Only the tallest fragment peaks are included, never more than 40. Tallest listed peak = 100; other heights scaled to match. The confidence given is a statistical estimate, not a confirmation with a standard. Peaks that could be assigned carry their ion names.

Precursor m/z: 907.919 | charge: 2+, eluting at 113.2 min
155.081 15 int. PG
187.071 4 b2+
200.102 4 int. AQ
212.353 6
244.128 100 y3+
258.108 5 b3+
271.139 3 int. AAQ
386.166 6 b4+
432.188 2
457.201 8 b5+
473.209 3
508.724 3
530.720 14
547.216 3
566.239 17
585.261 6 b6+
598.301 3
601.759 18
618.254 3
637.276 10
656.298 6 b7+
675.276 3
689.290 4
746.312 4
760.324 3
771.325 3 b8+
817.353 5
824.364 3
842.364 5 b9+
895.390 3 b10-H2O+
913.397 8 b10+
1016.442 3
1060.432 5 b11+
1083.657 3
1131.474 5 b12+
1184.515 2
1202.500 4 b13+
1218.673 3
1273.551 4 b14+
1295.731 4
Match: DAAQAQADAAM[Oxidation]AAAAAGVPGA (0.99)
Share of listed intensity explained: 63% | Bonds covered: 14 of 20 | From protein: Uncharacterized protein (CHLRE_12g501800v5, A8IJC4) | Position in protein: 110-130 | Species: Chlamydomonas reinhardtii

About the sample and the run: Source species: Chlamydomonas reinhardtii. Enzyme used for proteolysis: trypsin. Instrument | Q Exactive HF.